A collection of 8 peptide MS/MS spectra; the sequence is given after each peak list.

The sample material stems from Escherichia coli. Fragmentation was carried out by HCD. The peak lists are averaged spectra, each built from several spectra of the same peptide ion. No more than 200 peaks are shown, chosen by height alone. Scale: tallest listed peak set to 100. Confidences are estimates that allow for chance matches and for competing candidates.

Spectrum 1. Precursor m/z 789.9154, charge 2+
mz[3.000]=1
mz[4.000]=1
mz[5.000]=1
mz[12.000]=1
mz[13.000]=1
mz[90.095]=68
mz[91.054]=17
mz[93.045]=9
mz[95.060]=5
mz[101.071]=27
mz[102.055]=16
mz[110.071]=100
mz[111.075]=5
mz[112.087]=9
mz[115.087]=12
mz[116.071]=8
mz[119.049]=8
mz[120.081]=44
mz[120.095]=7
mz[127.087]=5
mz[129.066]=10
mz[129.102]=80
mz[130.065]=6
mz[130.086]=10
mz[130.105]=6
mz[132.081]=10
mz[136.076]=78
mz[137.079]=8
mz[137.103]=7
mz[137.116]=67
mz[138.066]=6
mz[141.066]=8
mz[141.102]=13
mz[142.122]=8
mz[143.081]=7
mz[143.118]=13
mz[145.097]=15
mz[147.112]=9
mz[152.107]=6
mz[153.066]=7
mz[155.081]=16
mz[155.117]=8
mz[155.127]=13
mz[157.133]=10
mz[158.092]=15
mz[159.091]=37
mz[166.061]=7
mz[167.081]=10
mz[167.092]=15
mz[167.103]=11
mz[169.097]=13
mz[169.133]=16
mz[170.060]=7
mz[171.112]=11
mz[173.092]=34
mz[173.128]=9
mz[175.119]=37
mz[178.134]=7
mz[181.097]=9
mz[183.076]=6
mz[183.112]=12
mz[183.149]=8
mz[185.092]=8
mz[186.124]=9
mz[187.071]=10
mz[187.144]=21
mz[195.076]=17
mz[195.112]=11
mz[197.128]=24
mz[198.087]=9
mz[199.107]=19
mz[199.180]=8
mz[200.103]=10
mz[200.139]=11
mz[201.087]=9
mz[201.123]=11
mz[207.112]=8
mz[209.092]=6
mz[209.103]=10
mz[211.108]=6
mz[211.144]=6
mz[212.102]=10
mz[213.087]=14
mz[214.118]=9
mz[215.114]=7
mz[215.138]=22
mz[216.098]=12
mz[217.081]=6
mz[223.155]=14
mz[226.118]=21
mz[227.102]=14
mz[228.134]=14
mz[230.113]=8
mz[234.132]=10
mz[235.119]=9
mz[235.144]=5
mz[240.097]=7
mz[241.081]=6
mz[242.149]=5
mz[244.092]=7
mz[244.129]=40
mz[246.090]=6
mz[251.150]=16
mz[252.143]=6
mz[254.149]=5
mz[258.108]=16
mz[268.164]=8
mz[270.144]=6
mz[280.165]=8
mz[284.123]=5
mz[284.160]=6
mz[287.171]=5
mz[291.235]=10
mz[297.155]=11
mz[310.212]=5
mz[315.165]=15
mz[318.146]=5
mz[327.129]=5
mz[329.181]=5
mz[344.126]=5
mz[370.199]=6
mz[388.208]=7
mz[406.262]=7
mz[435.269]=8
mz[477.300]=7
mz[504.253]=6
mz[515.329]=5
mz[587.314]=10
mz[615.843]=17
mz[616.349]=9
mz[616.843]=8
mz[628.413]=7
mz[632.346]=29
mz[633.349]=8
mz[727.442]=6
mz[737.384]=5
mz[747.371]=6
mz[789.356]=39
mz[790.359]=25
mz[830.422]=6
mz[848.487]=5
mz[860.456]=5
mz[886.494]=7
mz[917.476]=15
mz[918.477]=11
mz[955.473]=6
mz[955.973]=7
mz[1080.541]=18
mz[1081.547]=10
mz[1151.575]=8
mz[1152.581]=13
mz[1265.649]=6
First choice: TAAALAYGLDKGTGNR
Certainty: 99%
Modifications: none
Bonds covered: 11 of 15
Fragment ions:
112.087	imm. R-NH3
136.076	imm. Y
137.079	imm. Y+i
145.097	a2
155.081	b2-H2O
158.092	y1-NH3
173.092	b2
175.119	y1
198.087	int. GTG-H2O
214.118	int. AAA
216.098	int. GTG
226.118	b3-H2O
244.129	b3
287.171	a4
297.155	b4-H2O
315.165	b4
504.253	y5
632.346	y6
633.349	y6+i
747.371	y7
860.456	y8
917.476	y9
918.477	y9+i
1080.541	y10
1081.547	y10+i
1151.575	y11

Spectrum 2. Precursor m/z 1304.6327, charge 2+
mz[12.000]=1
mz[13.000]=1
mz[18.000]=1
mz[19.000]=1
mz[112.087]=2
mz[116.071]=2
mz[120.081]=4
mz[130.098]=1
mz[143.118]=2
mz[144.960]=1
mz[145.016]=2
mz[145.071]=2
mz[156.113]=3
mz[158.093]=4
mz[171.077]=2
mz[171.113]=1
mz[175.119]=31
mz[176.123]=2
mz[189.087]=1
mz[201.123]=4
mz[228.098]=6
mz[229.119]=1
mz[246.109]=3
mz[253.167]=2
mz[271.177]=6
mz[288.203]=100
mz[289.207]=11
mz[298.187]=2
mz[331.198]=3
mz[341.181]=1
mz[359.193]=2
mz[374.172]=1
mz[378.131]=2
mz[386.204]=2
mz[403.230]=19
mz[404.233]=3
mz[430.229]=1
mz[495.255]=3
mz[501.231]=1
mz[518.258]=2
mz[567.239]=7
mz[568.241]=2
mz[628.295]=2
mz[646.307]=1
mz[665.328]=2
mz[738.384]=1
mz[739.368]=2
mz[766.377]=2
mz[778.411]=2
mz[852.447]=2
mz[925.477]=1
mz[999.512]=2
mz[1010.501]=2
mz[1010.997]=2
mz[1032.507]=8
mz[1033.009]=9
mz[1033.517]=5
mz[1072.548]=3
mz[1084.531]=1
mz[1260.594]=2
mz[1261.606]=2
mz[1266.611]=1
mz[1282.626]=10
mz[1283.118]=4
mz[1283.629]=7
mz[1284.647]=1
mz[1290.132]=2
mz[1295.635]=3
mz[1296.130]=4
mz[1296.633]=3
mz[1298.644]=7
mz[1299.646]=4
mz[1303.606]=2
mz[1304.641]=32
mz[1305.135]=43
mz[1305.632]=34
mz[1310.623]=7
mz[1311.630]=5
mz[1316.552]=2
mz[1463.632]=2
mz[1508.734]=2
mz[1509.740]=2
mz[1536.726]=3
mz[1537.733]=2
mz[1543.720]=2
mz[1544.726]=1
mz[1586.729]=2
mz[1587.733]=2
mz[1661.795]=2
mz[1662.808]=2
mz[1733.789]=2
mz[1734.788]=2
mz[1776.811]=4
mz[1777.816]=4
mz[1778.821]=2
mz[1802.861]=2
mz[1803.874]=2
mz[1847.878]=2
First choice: STGIADTVLFGPEPEFFLFDDIR with a sodium ion in place of a proton (+21.982 Da) (unlocalised)
Certainty: 99%
Fragment ions:
112.087	imm. R-NH3
120.081	imm. F
143.118	int. GI-CO
158.093	y1-NH3
171.077	b2-H2O
171.113	int. GI
175.119	y1
176.123	y1+i
189.087	b2
201.123	int. TV
228.098	b3-H2O
229.119	int. DI
246.109	b3
271.177	y2-NH3
288.203	y2
289.207	y2+i
331.198	a4
341.181	b4-H2O
359.193	b4
374.172	int. PEF
378.131	int. FDD
386.204	y3-NH3
403.230	y3
404.233	y3+i
430.229	b5
501.231	y4-NH3
518.258	y4
567.239	b6
568.241	b6+i
665.328	y5
778.411	y6
925.477	y7
1072.548	y8
1084.531	b11
1282.626	a13
1283.629	a13+i
1284.647	a13+2i
1295.635	precursor-H2O(2+)
1296.130	precursor-H2O(2+)+i
1296.633	precursor-H2O(2+)+2i
1298.644	y10
1299.646	y10+i
1304.641	precursor(2+)
1305.135	precursor(2+)+i
1305.632	precursor(2+)+2i
1310.623	b13
1311.630	b13+i
1508.734	a15
1509.740	a15+i
1536.726	b15
1537.733	b15+i

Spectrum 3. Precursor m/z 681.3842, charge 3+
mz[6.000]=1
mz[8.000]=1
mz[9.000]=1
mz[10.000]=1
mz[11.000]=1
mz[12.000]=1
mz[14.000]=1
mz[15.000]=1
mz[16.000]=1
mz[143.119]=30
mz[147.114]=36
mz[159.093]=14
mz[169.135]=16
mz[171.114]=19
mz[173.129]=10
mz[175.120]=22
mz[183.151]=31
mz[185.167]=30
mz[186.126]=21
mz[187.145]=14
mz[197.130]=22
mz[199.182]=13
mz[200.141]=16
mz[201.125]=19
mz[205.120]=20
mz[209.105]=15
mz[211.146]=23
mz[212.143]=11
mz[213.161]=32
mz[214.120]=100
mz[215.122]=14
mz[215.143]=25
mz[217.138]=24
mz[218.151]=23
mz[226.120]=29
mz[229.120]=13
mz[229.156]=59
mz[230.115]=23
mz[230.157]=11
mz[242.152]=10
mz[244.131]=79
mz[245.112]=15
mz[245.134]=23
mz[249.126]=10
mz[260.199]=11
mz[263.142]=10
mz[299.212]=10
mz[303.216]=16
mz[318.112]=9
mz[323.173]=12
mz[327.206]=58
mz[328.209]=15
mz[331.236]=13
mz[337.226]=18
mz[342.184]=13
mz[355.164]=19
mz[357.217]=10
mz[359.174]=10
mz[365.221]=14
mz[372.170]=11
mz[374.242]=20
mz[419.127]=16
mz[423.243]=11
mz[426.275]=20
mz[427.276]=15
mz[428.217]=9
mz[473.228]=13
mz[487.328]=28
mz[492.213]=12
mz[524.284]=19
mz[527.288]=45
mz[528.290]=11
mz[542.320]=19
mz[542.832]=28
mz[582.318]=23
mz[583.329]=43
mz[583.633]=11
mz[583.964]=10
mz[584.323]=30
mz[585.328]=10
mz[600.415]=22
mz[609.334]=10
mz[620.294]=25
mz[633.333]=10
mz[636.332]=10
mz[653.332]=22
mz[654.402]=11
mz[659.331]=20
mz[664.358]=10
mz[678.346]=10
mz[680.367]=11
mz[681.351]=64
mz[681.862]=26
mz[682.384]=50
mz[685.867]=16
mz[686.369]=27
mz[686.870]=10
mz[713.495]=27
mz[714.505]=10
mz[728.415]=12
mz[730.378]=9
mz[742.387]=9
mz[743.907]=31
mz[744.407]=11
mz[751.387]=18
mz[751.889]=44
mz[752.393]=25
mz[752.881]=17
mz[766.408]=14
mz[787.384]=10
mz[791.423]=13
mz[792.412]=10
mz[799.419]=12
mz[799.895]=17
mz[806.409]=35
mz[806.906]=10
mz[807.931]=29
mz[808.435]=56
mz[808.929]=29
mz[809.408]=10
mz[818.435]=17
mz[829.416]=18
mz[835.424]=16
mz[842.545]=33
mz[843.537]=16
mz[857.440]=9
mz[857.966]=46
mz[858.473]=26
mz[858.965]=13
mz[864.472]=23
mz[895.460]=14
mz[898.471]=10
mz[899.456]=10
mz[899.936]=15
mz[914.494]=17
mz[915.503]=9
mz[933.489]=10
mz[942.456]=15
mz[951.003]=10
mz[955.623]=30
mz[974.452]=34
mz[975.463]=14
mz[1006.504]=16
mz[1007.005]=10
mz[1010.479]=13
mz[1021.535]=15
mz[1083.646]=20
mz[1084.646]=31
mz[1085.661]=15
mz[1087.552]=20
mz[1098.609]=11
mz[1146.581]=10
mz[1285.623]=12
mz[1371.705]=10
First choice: STKEGVQEDILEILLNLK
Certainty: 90%
Modifications: none
Bonds covered: 11 of 17
Fragment ions:
147.114	y1
159.093	b3(2+)
260.199	y2
357.217	y3-NH3
374.242	y3
428.217	b4-H2O
487.328	y4
600.415	y5
713.495	y6
714.505	y6+i
730.378	b7
842.545	y7
843.537	y7+i
955.623	y8
974.452	b9
975.463	b9+i
1087.552	b10

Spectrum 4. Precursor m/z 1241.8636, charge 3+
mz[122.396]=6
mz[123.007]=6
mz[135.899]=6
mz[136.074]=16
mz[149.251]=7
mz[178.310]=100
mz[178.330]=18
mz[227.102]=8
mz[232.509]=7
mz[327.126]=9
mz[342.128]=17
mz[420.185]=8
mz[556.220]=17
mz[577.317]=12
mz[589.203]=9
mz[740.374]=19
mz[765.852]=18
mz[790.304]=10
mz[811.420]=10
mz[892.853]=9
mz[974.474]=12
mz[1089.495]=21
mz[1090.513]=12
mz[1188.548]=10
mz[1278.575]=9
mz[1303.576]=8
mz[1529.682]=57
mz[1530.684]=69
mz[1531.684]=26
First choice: TGGEEDGVDNSHM[+15.9949]DASALYTQPEDVDYAYTELSK
Certainty: 90%
Modifications: oxidation on M13
Bonds covered: 9 of 33
Fragment ions:
136.074	imm. Y
227.102	int. PE
327.126	b4-H2O
342.128	int. PED
556.220	int. PEDVD
577.317	y5
589.203	b6
740.374	y6
811.420	y7
892.853	b18-H2O(2+)
974.474	y8
1089.495	y9
1090.513	y9+i
1188.548	y10
1303.576	y11
1529.682	y13
1530.684	y13+i
1531.684	y13+2i

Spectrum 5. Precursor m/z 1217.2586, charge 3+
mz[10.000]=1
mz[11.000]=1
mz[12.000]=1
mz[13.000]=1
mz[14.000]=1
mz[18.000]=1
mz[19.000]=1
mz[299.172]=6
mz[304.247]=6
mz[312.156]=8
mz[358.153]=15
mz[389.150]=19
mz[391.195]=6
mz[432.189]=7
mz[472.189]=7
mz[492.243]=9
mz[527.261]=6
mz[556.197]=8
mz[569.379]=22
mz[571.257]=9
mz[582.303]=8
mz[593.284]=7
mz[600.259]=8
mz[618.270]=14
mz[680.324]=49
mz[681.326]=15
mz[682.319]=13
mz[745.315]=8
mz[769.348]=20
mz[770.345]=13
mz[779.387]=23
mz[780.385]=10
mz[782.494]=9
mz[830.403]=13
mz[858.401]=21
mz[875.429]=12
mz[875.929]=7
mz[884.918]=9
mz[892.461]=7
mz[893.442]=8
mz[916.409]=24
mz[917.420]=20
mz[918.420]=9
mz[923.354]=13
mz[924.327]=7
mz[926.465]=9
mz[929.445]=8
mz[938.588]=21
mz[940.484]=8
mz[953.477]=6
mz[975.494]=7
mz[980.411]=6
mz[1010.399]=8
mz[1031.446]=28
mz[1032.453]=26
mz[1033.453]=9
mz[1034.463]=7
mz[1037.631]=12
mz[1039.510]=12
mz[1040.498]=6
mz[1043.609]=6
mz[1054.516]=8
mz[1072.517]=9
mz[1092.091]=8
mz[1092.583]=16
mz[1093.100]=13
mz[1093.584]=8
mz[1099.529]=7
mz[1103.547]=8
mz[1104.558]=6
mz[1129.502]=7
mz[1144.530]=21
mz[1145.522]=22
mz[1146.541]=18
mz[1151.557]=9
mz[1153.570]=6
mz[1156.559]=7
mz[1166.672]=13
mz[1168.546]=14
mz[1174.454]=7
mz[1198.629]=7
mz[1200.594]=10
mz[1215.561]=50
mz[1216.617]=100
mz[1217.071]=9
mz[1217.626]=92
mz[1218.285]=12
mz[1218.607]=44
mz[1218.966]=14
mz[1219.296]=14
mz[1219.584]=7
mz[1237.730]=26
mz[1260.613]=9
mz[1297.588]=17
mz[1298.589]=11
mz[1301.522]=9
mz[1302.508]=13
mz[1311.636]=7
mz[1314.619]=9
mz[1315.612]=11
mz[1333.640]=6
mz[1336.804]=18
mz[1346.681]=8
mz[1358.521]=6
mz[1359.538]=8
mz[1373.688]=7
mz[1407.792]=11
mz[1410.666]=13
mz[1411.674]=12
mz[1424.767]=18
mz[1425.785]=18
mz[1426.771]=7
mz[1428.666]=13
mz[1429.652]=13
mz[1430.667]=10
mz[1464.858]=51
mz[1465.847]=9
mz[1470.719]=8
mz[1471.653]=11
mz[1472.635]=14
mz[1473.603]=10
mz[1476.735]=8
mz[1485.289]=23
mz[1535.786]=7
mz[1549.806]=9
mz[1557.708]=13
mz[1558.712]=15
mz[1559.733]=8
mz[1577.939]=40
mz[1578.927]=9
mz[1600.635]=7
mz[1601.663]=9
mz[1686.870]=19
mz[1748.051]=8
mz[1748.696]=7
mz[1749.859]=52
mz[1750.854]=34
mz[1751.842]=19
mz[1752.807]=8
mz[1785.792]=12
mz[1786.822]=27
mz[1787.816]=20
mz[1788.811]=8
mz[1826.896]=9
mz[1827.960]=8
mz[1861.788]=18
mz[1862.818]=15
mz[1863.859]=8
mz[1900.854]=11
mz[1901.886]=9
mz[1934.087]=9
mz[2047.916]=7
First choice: TLGC[+57.0215]WPLTGAVESN[+0.9840]AQTLPEIIEEM[+15.9949]LVSTTSER
Certainty: 90%
Modifications: carbamidomethylation on C4, deamidation on N14 and oxidation on M25
Bonds covered: 16 of 32
Fragment ions:
391.195	y3
432.189	b4
492.243	y4
582.303	int. PEIIE
593.284	y5
600.259	b5-H2O
618.270	b5
680.324	y6
681.326	y6+i
682.319	y6+2i
779.387	y7
780.385	y7+i
875.429	y15(2+)
875.929	y15(2+)+i
892.461	y8
929.445	b8
975.494	y9-CH4SO
1039.510	y9
1040.498	y9+i
1104.558	y10-CH4SO
1156.559	b11
1168.546	y10
1297.588	y11
1298.589	y11+i
1346.681	y12-CH4SO
1410.666	y12
1411.674	y12+i
1558.712	b15
1559.733	b15+i
1749.859	y15
1750.854	y15+i
1751.842	y15+2i

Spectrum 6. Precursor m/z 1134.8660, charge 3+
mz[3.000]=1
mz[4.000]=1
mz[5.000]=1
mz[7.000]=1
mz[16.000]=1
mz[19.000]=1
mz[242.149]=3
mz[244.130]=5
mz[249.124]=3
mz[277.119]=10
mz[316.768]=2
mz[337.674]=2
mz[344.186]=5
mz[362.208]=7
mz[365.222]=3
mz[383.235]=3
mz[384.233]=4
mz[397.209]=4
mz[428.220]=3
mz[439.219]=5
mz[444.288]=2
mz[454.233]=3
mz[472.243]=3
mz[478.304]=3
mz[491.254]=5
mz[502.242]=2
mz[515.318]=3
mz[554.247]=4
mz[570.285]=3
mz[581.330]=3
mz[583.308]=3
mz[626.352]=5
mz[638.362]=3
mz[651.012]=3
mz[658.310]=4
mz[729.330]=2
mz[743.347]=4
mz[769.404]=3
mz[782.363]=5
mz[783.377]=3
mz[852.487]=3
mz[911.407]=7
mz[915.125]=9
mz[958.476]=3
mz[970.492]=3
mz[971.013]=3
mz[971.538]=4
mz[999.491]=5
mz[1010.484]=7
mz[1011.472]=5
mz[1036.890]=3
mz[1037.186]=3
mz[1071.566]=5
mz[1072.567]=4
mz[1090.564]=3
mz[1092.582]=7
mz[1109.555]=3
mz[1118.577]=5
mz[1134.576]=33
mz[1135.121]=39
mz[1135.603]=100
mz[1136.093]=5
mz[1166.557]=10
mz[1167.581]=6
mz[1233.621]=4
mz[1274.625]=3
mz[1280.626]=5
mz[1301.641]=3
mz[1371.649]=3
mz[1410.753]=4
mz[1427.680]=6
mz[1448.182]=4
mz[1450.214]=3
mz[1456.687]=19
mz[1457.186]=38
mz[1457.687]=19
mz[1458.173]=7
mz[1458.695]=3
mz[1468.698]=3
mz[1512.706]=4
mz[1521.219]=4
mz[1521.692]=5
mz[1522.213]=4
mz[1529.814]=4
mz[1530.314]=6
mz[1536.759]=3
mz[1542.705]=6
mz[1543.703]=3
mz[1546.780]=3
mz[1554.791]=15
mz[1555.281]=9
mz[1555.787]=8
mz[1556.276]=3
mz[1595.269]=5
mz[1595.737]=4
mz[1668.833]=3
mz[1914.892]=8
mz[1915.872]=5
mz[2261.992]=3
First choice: TLFEPGEMVRVNDGPFADFNGVVEEVDYEK
Certainty: 90%
Modifications: none
Bonds covered: 13 of 29
Fragment ions:
344.186	b3-H2O
362.208	b3
439.219	y3
491.254	b4
554.247	y4
570.285	b5-H2O
782.363	y6
783.377	y6+i
911.407	y7
1010.484	y8
1011.472	y8+i
1109.555	y9
1166.557	y10
1280.626	y11
1427.680	y12
1448.182	y26-NH3(2+)
1456.687	y26(2+)
1457.186	y26(2+)+i
1457.687	y26(2+)+2i
1458.173	y26(2+)+3i
1512.706	y27-NH3(2+)
1521.219	y27(2+)
1542.705	y13
1543.703	y13+i
1595.737	y14-H2O
1914.892	y17
1915.872	y17+i

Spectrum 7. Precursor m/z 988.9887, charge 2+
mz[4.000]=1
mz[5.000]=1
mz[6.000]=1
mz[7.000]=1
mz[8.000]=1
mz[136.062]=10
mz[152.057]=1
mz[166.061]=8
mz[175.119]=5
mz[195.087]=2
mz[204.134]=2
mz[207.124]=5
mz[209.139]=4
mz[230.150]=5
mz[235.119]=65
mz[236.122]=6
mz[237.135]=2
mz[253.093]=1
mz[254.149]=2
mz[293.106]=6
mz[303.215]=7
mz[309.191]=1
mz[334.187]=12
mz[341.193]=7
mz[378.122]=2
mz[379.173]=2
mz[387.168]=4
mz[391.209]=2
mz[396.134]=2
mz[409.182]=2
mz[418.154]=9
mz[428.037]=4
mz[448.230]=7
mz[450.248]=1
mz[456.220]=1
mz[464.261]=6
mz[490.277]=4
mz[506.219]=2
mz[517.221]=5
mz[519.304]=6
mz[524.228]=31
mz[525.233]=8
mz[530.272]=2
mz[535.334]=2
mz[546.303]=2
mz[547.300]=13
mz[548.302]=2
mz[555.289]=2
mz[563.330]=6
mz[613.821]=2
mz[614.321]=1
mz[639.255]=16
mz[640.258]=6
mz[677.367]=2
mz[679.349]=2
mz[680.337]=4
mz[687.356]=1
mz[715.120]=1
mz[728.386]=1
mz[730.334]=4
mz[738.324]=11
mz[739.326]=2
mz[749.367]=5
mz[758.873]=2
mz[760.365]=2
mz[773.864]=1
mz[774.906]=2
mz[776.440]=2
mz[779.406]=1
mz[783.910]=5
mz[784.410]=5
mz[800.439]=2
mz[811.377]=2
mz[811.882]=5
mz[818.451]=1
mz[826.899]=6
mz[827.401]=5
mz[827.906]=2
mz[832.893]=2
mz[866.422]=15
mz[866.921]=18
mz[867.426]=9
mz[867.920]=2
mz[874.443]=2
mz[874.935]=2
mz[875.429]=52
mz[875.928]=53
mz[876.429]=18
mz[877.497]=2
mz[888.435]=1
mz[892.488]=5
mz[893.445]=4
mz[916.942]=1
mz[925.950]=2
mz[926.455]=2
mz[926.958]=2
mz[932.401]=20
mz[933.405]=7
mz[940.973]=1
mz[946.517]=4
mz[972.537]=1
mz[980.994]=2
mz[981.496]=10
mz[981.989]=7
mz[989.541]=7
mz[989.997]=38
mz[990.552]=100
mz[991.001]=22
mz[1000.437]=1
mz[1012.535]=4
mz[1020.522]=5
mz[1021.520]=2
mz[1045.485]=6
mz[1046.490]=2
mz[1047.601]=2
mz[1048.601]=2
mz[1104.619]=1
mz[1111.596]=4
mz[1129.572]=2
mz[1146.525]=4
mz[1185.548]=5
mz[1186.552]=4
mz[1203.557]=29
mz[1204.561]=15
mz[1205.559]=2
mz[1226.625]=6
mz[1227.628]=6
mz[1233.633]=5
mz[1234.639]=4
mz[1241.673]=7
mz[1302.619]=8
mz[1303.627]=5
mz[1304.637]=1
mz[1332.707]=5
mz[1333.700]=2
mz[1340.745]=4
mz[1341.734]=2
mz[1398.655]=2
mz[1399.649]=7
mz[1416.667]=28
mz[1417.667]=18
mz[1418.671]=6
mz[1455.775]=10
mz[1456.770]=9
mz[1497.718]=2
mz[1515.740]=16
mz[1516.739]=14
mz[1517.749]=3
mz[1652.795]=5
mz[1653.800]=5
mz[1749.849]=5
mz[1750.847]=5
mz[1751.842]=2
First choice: TKPHVNVGTIGHVDH[+79.9663]GKT
Certainty: 90%
Modifications: phosphorylation on H15
Bonds covered: 10 of 17
Fragment ions:
230.150	b2
309.191	b3-H2O
464.261	b4
535.334	a5
546.303	b5-NH3
563.330	b5
677.367	b6
728.386	b14(2+)
776.440	b7
1047.601	b10
1048.601	b10+i
1104.619	b11
1241.673	b12
1340.745	b13
1341.734	b13+i
1455.775	b14
1456.770	b14+i

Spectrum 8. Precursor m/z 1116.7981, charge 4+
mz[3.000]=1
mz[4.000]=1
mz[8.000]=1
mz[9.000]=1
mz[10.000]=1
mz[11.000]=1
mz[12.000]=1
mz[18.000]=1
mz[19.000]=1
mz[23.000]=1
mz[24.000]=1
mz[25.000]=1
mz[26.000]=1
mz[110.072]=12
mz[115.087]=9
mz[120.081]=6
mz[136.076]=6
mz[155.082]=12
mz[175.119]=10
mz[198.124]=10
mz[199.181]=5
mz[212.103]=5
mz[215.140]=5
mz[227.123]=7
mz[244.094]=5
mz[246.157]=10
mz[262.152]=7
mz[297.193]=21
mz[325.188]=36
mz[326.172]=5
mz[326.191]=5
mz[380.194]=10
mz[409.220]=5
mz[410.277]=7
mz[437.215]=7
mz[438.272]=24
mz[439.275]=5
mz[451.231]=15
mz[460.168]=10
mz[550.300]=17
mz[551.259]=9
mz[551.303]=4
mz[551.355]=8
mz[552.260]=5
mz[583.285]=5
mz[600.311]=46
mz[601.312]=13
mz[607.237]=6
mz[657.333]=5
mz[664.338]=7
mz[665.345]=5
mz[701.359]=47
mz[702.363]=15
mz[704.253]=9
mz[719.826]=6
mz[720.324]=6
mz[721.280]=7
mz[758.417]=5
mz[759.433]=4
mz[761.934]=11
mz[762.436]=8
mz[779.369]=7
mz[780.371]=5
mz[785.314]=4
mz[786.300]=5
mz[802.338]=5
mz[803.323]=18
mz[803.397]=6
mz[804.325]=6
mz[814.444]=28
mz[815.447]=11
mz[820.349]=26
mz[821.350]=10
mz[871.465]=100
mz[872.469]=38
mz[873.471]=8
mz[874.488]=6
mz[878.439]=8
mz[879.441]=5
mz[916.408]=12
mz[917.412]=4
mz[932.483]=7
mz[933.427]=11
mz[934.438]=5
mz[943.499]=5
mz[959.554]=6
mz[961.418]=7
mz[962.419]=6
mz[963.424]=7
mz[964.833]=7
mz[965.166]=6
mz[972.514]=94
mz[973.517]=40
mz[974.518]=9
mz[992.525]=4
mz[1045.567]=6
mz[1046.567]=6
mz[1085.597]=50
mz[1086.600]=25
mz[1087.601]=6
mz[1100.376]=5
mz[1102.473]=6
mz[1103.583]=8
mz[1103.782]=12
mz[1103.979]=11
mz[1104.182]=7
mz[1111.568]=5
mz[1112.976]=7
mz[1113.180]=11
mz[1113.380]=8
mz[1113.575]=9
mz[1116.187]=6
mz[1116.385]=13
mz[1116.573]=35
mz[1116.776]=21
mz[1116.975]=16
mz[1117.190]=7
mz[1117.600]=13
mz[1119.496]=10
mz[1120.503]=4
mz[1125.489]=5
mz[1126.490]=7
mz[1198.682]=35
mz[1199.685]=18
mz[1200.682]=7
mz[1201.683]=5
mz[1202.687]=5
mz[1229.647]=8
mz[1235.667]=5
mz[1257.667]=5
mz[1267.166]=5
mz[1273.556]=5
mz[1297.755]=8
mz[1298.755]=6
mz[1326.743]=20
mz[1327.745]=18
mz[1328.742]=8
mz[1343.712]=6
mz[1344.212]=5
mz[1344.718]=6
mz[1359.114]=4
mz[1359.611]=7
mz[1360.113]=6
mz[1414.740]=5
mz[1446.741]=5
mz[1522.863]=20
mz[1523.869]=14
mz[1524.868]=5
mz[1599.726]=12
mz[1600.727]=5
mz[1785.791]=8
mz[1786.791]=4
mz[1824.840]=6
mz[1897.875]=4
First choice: TDNEFNVIGEPEVFYC[+57.0215]KPADDYLPQPGAVLITGITPQEAR
Certainty: 90%
Modifications: carbamidomethylation on C16
Bonds covered: 18 of 39
Fragment ions:
120.081	imm. F
136.076	imm. Y
155.082	int. PG
175.119	y1
215.140	int. IT
244.094	int. NE
246.157	y2
297.193	int. KPA
325.188	int. PGAV
326.172	int. PEV
326.191	int. PGAV+i
380.194	int. PQPG
438.272	int. PGAVL
439.275	int. PGAVL+i
451.231	int. PQPGA
460.168	b4
550.300	int. PQPGAV
551.303	int. PQPGAV+i
551.355	int. PGAVLI
583.285	y5-NH3
600.311	y5
601.312	y5+i
607.237	b5
701.359	y6
702.363	y6+i
704.253	b6-NH3
721.280	b6
761.934	y15(2+)
762.436	y15(2+)+i
802.338	b7-H2O
803.323	b7-NH3
804.325	b7-NH3+i
814.444	y7
815.447	y7+i
820.349	b7
821.350	b7+i
871.465	y8
872.469	y8+i
873.471	y8+2i
874.488	y17(2+)
916.408	b8-NH3
917.412	b8-NH3+i
933.427	b8
934.438	b8+i
972.514	y9
973.517	y9+i
974.518	y9+2i
1085.597	y10
1086.600	y10+i
1087.601	y10+2i
1102.473	b10-NH3
1119.496	b10
1120.503	b10+i
1198.682	y11
1199.685	y11+i
1200.682	y11+2i
1201.683	y11+3i
1267.166	y24-NH3(2+)
1297.755	y12
1298.755	y12+i
1359.114	b23(2+)
1359.611	b23(2+)+i
1360.113	b23(2+)+2i
1522.863	y15
1523.869	y15+i
1524.868	y15+2i